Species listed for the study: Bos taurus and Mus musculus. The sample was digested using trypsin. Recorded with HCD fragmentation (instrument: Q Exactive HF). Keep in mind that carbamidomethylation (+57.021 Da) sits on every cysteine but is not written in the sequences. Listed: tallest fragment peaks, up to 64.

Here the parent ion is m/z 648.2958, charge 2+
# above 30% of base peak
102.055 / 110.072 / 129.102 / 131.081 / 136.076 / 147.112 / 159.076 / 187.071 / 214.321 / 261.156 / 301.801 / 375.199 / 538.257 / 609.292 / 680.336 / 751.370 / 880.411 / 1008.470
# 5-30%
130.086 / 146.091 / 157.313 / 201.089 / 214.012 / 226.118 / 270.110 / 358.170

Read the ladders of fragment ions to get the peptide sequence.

Neutral mass 1294.577 Da (precursor m/z 648.2958, 2+).

y series read C-terminus first; origin at water plus a proton (19.018):
y1 147.112: +128.094 = K
y2 261.156: +114.044 = N
y3 375.199: +114.043 = N
y4 538.257: +163.058 = Y
y5 609.292: +71.035 = A
y6 680.336: +71.044 = A
y7 751.370: +71.034 = A
y8 880.411: +129.041 = E
y(n) 1008.470: +128.059 = a gap that may be Q, or A + G (this step gives no order)
Subtracting the last y ion from MH+: 287.11 = a gap that may be T + W (this step gives no order)

That gives <287.11><128.059>EAAAYNNK; these steps do not settle the rest.

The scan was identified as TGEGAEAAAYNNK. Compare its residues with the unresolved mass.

- TGE: calculated 287.112, observed 287.11
- GA: calculated 128.059, observed 128.059
The whole peptide comes to 1294.579 Da, against 1294.577 measured.

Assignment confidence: 99%
Peak identities: 147.112 (y1), 261.156 (y2), 375.199 (y3), 538.257 (y4), 609.292 (y5), 680.336 (y6), 751.370 (y7), 880.411 (y8), 1008.470 (y10), 159.076 (b2), 129.102 (y1-H2O), 130.086 (y1-NH3), 358.170 (y3-NH3), 270.110 (b3-H2O), 131.081 (a2), 187.071 (int GE), 102.055 (immonium E), 136.076 (immonium Y)